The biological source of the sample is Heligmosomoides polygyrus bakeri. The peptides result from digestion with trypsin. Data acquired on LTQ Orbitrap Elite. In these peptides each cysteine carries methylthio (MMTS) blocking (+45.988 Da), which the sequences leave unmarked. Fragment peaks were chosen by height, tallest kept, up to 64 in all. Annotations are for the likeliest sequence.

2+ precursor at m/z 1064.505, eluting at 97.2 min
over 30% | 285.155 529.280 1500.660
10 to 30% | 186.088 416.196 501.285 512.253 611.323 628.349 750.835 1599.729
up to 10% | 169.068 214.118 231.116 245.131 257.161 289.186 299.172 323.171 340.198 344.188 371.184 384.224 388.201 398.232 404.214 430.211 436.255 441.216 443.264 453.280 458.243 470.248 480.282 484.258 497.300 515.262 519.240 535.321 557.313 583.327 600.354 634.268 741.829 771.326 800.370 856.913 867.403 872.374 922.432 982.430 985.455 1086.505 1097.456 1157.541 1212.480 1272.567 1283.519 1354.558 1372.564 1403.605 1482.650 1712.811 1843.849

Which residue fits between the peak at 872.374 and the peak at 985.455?
For a gap of 113.081, the match is leucine or isoleucine (L/I), with residue mass 113.084.

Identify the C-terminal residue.
K (lysine).

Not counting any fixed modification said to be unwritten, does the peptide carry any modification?
None.

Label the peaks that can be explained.
289.19 -> y3; 404.21 -> y4; 519.24 -> y5; 634.27 -> y6; 771.33 -> y7; 872.37 -> y8; 985.46 -> y9; 1086.51 -> y10; 1157.54 -> y11; 1272.57 -> y12; 1403.61 -> y13; 1500.66 -> y14; 750.84 -> y14^2; 1599.73 -> y15; 800.37 -> y15^2; 1712.81 -> y16; 856.91 -> y16^2; 1843.85 -> y17; 922.43 -> y17^2; 186.09 -> b2; 285.16 -> b3; 416.20 -> b4; 529.28 -> b5; 628.35 -> b6; 1482.65 -> y14-H2O; 741.83 -> y14-H2O^2; 512.25 -> b5-NH3; 611.32 -> b6-NH3; 257.16 -> a3; 388.20 -> a4; 501.29 -> a5; 600.35 -> a6; 214.12 -> internal NV; 231.12 -> internal VM; 245.13 -> internal ML; 458.24 -> internal NVML

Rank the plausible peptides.
ANVMLVPMDATITHDDDAAK
Match confidence: 0.99

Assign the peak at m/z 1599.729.
m/z 1599.729 represents y15, namely the last 15 residues (VPMDATITHDDDAAK), charge 1+.

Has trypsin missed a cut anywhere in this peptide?
None were missed.